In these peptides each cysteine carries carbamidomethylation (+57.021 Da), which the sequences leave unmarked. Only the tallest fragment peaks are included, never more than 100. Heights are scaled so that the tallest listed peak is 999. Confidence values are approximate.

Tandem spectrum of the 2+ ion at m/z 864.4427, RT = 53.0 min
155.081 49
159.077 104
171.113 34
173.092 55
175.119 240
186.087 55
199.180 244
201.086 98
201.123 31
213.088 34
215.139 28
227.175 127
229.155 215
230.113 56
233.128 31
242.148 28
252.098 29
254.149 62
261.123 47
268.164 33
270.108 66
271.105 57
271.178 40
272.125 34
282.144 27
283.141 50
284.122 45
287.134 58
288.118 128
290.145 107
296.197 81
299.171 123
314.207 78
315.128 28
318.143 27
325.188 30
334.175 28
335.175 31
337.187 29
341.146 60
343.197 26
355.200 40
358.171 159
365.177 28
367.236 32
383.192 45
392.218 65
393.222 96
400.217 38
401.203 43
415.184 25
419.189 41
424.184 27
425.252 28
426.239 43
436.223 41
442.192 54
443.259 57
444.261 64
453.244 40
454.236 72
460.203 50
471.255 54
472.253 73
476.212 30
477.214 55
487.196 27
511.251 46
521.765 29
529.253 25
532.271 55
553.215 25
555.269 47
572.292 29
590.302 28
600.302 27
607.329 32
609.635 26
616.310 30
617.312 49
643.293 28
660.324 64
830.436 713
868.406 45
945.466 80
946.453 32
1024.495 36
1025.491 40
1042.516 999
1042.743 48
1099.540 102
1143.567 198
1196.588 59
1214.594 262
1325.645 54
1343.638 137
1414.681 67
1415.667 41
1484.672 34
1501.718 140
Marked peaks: int AT-H2O 155.081; int SA 159.077; int GL 171.113; int AT 173.092; y1 175.119; a2 199.180; int AE 201.086; int LS 201.123; int PD 213.088; b2 227.175; int LQ 242.148; int PDG 270.108; int AEA 272.125; int SAE 288.118; y2 290.145; b3-H2O 296.197; int GLQ 299.171; b3 314.207; b4-H2O 367.236; int PDGL 383.192; int LSAE 401.203; y3 419.189; int PDGLQ 511.251; y9 2+ 521.765; y4 532.271; y10 2+ 572.292; y5-NH3 643.293; y5 660.324; y7 830.436; y8 945.466; y9-H2O 1024.495; y9-NH3 1025.491; y9 1042.516; y10 1143.567; y11-H2O 1196.588; y11 1214.594; y12-H2O 1325.645; y12 1343.638; y13 1414.681; y14-NH3 1484.672; y14 1501.718
Potential peptides:
- LLSAEATPDGLQLEDR, 99%
Modifications: none; Chemical formula: C73H122N20O28; Bond coverage: 13 of 15; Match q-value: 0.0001; Protein: Trehalose synthase complex regulatory subunit TSL1 (MMYC01_201713, A0A175WF68); Location: 363-378; Organism: Madurella mycetomatis; Order taken from the database: G10-L11

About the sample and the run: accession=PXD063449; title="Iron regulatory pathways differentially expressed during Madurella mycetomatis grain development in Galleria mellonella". The sample comes from Madurella mycetomatis. Enzyme used for proteolysis: trypsin. The fragmentation method was HCD, and the measurements were made on Q Exactive.